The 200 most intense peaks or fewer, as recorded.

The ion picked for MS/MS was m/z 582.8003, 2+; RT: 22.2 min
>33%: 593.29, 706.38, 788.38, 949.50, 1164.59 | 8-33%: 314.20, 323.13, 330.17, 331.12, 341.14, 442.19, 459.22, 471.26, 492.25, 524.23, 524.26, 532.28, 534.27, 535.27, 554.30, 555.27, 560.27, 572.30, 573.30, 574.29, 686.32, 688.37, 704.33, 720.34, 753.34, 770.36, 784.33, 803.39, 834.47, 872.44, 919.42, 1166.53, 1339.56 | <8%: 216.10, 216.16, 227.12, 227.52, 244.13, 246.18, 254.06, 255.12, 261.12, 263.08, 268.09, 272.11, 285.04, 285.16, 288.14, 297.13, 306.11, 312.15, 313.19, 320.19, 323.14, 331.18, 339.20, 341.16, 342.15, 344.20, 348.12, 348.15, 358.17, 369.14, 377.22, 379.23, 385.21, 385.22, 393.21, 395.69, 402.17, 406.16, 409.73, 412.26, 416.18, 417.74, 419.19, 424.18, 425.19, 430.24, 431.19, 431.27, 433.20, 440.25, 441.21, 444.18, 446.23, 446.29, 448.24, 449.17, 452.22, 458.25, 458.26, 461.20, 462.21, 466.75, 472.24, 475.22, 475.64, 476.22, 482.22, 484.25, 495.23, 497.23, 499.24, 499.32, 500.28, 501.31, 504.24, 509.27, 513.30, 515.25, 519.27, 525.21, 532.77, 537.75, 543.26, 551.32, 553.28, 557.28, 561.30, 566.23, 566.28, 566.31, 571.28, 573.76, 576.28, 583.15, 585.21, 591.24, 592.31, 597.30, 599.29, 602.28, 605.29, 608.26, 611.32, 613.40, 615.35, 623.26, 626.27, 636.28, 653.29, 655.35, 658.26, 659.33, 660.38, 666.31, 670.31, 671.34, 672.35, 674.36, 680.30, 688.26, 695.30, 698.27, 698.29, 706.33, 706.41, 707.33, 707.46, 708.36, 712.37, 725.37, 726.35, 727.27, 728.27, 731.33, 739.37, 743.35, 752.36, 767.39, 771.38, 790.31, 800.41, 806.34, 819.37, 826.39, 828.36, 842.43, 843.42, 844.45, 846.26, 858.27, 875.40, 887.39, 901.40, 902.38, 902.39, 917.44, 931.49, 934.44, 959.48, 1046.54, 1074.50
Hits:
  TNDKITDMVK, almost certain, 99%
Mods: none | Cleavages seen: 8 of 9
Peak assignments: y2 246.18, y3 377.22, y4 492.25, y5 593.29, y6 706.38, y7 834.47, y7^2 417.74, y8 949.50, y9^2 532.28, b2 216.10, b3 331.12, b4 459.22, b5 572.30, b7 788.38, b8 919.42, y4-17 475.22, y6-18 688.37, y8-18 931.49, b4-18 441.21, b4-17 442.19, b5-18 554.30, b5-17 555.27, b7-18 770.36, b8-18 901.40, b8-17 902.39, precursor-17^2 574.29, precursor 1164.59, int(DK) 244.13, int(ITD-18) 312.15, int(ITD) 330.17, int(TDM) 348.12, int(NDK) 358.17, int(DKIT) 458.26, int(NDKI) 471.26, y9^2 iso1 532.77, b5 iso1 573.30

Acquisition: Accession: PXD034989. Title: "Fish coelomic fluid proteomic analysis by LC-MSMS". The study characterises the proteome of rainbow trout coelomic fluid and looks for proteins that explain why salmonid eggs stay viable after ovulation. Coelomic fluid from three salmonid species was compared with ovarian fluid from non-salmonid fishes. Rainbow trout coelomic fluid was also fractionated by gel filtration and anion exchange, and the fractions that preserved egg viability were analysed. Proteolysis was carried out with trypsin. For these measurements the instrument was timsTOF Pro.